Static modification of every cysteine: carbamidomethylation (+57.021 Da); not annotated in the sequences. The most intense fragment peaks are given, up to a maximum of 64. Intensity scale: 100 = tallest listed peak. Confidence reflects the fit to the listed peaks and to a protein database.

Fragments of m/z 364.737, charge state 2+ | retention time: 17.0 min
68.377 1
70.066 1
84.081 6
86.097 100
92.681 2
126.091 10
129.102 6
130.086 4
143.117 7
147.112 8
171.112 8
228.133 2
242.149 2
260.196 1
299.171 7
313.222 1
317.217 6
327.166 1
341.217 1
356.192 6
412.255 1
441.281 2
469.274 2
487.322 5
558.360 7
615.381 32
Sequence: LGAK[Acetyl]GIK (70%); IGAK[Acetyl]GIK (20%)
Leucine and isoleucine cannot be told apart here.
Ions assigned (first sequence): imm(K-NH3) = 84.081, imm(L/I) = 86.097, imm(K(ac)-NH3) = 126.091, y1-H2O = 129.102, y1-NH3 = 130.086, a2 = 143.117, y1 = 147.112, b2 = 171.112, int K[Acetyl]G = 228.133, b3 = 242.149, y2 = 260.196, int GAK[Acetyl] = 299.171, y3 = 317.217, int K[Acetyl]GI = 341.217, int GAK[Acetyl]G = 356.192, b4 = 412.255, a5 = 441.281, b5 = 469.274, y4 = 487.322, y5 = 558.360, y6 = 615.381

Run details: Experimental condition: method: data-dependent acquisition. Proteolytic enzyme: trypsin. The fragmentation method was HCD.